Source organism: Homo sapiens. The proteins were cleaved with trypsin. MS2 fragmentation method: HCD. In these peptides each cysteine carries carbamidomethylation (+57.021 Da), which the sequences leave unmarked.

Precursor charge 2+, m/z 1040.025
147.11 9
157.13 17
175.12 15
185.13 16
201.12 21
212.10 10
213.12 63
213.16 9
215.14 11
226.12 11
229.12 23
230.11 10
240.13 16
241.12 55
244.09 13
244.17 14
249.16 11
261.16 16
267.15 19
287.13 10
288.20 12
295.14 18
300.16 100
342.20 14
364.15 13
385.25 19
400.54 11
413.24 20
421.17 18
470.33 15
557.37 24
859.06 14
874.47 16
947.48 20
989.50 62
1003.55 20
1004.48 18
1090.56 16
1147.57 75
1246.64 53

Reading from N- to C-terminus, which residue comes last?
K, lysine.

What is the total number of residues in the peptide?
19 residues long.

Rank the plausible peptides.
AIDIYEQVGTN[Deamidated]AMDSPLLK (high)

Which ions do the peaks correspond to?
- 147.11: y(1)
- 470.33: y(4)
- 557.37: y(5)
- 874.47: y(8)
- 1147.57: y(11)
- 1246.64: y(12)
- 185.13: b(2)
- 300.16: b(3)
- 413.24: b(4)
- 989.50: b(9)
- 157.13: a(2)
- 385.25: a(4)
- 201.12: internal-ID-CO
- 229.12: internal-ID
- 342.20: internal-IDI
- 421.17: internal-YEQ